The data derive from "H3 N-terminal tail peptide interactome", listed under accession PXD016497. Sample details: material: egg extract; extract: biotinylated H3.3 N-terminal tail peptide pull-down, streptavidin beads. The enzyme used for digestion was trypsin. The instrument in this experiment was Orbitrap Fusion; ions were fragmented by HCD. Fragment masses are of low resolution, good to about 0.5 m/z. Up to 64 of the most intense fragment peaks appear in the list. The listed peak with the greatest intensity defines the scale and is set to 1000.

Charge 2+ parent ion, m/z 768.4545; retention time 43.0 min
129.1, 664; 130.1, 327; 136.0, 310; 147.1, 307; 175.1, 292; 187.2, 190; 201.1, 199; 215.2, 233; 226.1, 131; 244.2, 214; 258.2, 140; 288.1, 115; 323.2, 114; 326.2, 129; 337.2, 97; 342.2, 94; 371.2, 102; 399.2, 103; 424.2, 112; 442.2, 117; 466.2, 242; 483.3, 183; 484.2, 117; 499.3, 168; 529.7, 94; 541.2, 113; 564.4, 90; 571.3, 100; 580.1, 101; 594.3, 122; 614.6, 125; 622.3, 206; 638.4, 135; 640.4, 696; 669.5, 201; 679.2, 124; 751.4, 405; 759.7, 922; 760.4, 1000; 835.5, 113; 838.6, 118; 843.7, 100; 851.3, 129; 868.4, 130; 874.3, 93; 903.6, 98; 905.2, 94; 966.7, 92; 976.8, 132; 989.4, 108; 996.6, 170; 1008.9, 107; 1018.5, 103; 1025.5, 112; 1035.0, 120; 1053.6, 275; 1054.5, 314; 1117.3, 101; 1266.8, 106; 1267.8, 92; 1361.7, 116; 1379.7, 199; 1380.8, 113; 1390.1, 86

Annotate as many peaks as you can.
175.1 is y1+; 483.3 is y4+; 868.4 is y8+; 1266.8 is y12+; 1379.7 is y13+; 442.2 is b4+; 838.6 is b8+; 966.7 is b9+; 1053.6 is b10+; 1361.7 is b13+; 466.2 is y4-NH3+; 323.2 is b3-H2O+; 424.2 is b4-H2O+; 129.1 is a1+; 640.4 is a6+; 759.7 is precursor-H2O++; 760.4 is precursor-NH3++; 1267.8 is y12+ M+1; 1380.8 is y13+ M+1

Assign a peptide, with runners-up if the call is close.
1. RLATLLGLQSPPNR | 0.99

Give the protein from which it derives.
Eukaryotic translation initiation factor 3 subunit A (eif3a, A2VD00), residues 354 to 367 (not unique: other genes encoding it, 2).

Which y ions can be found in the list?
y1, y4, y8, y12 and y13.

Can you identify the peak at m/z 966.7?
Peak m/z 966.7 -> b9+: the first 9 residues (RLATLLGLQ), charge 1+.